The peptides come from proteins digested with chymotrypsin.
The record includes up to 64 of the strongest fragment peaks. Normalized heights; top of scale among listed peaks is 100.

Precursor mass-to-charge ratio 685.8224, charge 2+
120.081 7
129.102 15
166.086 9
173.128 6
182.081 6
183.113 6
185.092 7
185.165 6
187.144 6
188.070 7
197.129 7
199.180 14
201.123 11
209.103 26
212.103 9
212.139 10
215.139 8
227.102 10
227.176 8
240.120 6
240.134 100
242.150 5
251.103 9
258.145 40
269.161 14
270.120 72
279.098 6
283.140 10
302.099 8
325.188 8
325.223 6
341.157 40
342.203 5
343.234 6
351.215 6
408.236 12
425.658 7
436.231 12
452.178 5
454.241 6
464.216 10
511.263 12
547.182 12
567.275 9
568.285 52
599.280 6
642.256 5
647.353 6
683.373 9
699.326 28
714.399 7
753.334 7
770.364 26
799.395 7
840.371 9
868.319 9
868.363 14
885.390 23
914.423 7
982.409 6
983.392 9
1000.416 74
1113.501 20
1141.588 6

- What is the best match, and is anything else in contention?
  - GSLIDDAMGGIAHN [firm]

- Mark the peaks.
  173.128 = SL-CO internal, 183.113 = SL-H2O internal, 199.180 = LI-CO internal, 201.123 = SL internal, 209.103 = AH internal, 227.176 = LI internal, 240.134 = b3-H2O, 242.150 = GIA internal, 258.145 = b3, 270.120 = y2, 302.099 = DDA internal, 341.157 = y3, 342.203 = LID internal, 436.231 = y4-H2O, 454.241 = y4, 511.263 = y5, 568.285 = y6, 699.326 = y7, 753.334 = y8-NH3, 770.364 = y8, 868.363 = y9-NH3, 885.390 = y9, 982.409 = y10-H2O, 983.392 = y10-NH3, 1000.416 = y10, 1113.501 = y11

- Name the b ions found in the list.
  b3.

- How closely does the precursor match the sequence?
  The m/z should be 685.8221 in theory, so the error is +0.5 ppm.

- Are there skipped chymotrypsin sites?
  Yes, 1: after L3.

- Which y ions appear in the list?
  y2, y3, y4, y5, y6, y7, y8, y9, y10 and y11.